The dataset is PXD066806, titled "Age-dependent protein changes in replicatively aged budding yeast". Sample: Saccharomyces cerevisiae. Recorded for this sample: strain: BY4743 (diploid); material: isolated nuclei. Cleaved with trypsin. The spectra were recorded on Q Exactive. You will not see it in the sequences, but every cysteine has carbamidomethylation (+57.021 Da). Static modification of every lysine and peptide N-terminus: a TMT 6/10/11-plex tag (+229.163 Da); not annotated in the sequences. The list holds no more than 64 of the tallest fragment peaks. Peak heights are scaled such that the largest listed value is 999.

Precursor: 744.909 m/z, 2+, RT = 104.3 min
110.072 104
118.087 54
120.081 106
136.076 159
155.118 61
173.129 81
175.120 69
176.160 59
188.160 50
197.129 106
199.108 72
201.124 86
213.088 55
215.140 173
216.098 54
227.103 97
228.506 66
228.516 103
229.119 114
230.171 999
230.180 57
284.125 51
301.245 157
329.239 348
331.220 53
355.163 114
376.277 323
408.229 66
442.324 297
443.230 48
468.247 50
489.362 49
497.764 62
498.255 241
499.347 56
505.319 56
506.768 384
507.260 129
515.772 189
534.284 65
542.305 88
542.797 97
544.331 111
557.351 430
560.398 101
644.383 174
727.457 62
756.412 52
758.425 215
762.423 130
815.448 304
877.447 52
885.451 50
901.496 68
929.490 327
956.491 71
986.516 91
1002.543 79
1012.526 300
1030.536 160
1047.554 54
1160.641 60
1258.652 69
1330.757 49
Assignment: VIDSNGNTVEIV 99%
Modifications: only the fixed ones; Elemental formula: C61[13C]4H110N15[15N]O23; Calculated mass: 1487.8034 Da; Bonds covered: 10 of 11; Observed mass: 1487.803 Da; Peptide ends: one end was not made by the enzyme
What each peak is:
118.087  y1
329.239  b1
442.324  b2
557.351  b3
644.383  b4
758.425  b5
815.448  b6
929.490  b7
1030.536  b8
1258.652  b10
1012.526  b8-H2O
301.245  a1
901.496  a7
1002.543  a8
230.171  whole tag